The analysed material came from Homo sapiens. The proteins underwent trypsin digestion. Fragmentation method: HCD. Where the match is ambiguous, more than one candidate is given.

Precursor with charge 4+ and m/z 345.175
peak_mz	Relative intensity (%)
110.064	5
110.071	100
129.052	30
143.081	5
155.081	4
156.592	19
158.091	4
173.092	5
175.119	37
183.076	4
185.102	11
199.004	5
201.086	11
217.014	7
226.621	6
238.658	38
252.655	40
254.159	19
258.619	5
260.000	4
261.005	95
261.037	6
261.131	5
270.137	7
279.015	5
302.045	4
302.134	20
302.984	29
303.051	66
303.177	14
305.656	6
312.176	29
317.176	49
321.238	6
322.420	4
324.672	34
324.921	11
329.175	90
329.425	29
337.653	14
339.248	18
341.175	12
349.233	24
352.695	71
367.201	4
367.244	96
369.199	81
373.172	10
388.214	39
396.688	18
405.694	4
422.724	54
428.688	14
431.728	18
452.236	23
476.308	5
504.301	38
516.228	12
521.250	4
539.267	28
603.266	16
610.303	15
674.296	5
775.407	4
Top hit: RPLHEAASM[Oxidation]GHR
Match confidence: 99%
Not ruled out: none
Molecular formula: C56H92N22O17S
Intensity explained: 73%
Bond coverage: 10 of 11
Measured neutral mass: 1376.671 Da
Peak annotations: 175.119 is y1, 312.176 is y2, 156.592 is y2^2, 369.199 is y3, 185.102 is y3^2, 516.228 is y4, 258.619 is y4^2, 603.266 is y5, 302.134 is y5^2, 674.296 is y6, 337.653 is y6^2, 373.172 is y7^2, 254.159 is b2, 367.244 is b3, 504.301 is b4, 252.655 is b4^2, 317.176 is b5^2, 352.695 is b6^2, 775.407 is b7, 388.214 is b7^2, 431.728 is b8^2, 158.091 is y1-NH3, 452.236 is y4-CH4SO, 226.621 is y4-CH4SO^2, 539.267 is y5-CH4SO, 270.137 is y5-CH4SO^2, 610.303 is y6-CH4SO, 305.656 is y6-CH4SO^2, 341.175 is y7-CH4SO^2, 428.688 is y8-H2O^2, 349.233 is b3-H2O, 422.724 is b8-H2O^2, 339.248 is a3, 476.308 is a4, 329.175 is p-CH4SO^4, 143.081 is int. AA, 173.092 is int. EA-CO, 183.076 is int. EA-H2O, 201.086 is int. EA, 110.071 is H immonium, 329.425 is p-CH4SO^4 M+1